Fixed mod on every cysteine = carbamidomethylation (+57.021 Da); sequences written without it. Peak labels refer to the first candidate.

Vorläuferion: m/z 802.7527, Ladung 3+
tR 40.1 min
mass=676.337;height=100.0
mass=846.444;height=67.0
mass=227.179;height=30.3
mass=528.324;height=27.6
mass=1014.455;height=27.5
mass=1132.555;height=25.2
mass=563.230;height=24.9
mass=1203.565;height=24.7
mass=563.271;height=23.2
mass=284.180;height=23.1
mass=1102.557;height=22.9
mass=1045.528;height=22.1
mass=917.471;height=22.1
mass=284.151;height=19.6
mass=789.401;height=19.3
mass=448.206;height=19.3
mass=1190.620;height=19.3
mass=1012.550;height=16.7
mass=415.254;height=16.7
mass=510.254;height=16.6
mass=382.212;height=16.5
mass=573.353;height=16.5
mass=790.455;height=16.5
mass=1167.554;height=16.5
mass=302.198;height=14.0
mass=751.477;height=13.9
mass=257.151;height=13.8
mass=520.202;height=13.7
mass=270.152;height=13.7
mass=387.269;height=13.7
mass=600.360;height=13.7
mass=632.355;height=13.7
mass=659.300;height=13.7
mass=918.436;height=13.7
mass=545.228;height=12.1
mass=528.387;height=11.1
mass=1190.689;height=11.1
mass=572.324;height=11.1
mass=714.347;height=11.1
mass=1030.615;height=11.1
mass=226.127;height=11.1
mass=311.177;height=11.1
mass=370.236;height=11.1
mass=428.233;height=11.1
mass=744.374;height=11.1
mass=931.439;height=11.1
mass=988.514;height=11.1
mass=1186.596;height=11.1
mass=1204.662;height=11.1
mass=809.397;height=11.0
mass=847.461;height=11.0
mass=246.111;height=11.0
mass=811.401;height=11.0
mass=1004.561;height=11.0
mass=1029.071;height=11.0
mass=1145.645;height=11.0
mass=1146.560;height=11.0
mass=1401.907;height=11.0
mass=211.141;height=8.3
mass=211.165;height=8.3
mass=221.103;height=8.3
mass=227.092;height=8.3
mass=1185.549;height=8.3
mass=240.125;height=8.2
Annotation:
227.179 internal IL
284.151 b_3-H2O
415.254 b_4
448.206 y_4
528.324 b_5
545.228 y_5-H2O
563.230 y_5
659.300 y_6-NH3
676.337 y_6
789.401 y_7
846.444 y_8
847.461 y_8 13C
917.471 y_9
931.439 y_19-NH3++
988.514 y_10
1045.528 y_11
1132.555 y_12
1185.549 y_13-H2O
1186.596 b_11-NH3
1203.565 y_13
Sequence: STILILEGVNYASGAAGILDESGR
Posterior probability: 0.99
Mods: none
Monoisotopic mass: 2405.2438 Da
Bond coverage: 12 of 23
Protein: Lipase, GDSL (COLO4_08065, A0A1R3KHM3)
Protein positions: 104-127
Neutral mass: 2405.236 Da
Stretches of unproven order: S1-L4, L6-Y11, E21-R24

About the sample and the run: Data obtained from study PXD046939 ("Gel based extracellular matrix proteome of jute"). The sample material stems from Corchorus olitorius. The study builds a reference extracellular matrix (cell wall) proteome of jute seedlings, the stem-rot-susceptible cultivar O-4. The ECM fraction was purified by mechanical disruption and CaCl2 extraction, checked for purity against crude extract and supernatants on 1-D gels, and gel bands of the enriched fraction were identified by LC-MS/MS in three biological replicates. The sample: strain: O-4; material: seedling. The digest was prepared with trypsin. The peptides were measured on TripleTOF 6600.